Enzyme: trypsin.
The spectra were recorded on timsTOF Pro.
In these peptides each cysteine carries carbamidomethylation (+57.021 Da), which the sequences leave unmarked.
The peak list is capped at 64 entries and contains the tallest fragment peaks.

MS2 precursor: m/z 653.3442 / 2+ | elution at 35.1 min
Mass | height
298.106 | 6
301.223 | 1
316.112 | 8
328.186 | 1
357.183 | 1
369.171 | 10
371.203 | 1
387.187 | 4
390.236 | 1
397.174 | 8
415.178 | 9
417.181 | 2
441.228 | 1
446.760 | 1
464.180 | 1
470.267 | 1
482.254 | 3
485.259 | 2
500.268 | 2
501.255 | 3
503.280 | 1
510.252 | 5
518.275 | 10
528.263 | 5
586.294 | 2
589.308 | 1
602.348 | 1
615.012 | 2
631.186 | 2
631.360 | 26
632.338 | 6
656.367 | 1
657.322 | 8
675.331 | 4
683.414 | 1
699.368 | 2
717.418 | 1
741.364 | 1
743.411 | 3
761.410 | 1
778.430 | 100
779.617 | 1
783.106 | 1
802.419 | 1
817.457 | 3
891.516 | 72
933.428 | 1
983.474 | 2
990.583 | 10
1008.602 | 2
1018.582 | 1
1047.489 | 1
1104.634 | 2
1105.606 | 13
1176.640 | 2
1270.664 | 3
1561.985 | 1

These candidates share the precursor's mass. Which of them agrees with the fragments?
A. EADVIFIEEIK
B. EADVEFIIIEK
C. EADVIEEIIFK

A, which is EADVIFIEEIK. Ion types: b and y; matched: 11 for A, 6 for B and 9 for C.

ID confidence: secure
Labelled peaks:
m/z 778.430: y6
m/z 891.516: y7
m/z 631.360: y5
m/z 1105.606: y9
m/z 990.583: y8
m/z 518.275: y4
m/z 415.178: b4
m/z 316.112: b3
m/z 657.322: b6-18
m/z 397.174: b4-18
m/z 298.106: b3-18
m/z 510.252: b5-18
m/z 528.263: b5
m/z 387.187: a4
m/z 675.331: b6
m/z 501.255: y4-17
m/z 1176.640: y10
m/z 485.259: internal IEEI
m/z 500.268: y4-18
m/z 761.410: y6-17
m/z 328.186: internal DVI
m/z 503.280: internal IFIE